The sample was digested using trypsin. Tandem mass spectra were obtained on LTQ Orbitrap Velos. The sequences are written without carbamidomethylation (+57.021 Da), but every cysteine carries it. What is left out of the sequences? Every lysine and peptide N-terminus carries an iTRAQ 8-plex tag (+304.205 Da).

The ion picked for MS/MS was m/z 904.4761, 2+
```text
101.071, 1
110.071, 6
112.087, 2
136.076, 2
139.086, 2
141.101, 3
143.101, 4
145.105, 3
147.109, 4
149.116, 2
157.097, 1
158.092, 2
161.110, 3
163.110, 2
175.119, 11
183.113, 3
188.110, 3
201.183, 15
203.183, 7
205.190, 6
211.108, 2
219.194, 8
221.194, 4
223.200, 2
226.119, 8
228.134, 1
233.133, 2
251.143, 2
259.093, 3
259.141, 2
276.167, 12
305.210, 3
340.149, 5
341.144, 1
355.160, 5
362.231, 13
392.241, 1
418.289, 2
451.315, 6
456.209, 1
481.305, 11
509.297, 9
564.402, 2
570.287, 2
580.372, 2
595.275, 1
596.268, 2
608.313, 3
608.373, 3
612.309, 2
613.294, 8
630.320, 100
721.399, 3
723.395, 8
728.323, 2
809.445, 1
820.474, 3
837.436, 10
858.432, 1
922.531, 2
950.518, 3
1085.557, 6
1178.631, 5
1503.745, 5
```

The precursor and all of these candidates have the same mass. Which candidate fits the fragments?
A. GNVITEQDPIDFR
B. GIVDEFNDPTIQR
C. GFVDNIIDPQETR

Which one? C, GFVDNIIDPQETR. b and y ions that find a matching peak: 2 for A, 2 for B and 12 for C.

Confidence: near certain, 99%
Ions assigned: 101.071 -> Imm-Q, 112.087 -> Imm-R-NH3, 158.092 -> y1-NH3, 175.119 -> y1, 226.119 -> PQ internal, 228.134 -> NI internal, 259.141 -> y2-NH3, 276.167 -> y2, 305.210 -> tag ion, 341.144 -> DPQ internal, 355.160 -> PQE internal, 362.231 -> b1, 456.209 -> PQET internal, 481.305 -> a2, 509.297 -> b2, 580.372 -> a3, 608.373 -> b3, 612.309 -> y5-H2O, 613.294 -> y5-NH3, 630.320 -> y5, 723.395 -> b4, 728.323 -> y6-NH3, 809.445 -> a5, 837.436 -> b5, 858.432 -> y7, 922.531 -> a6, 950.518 -> b6, 1085.557 -> y9, 1178.631 -> b8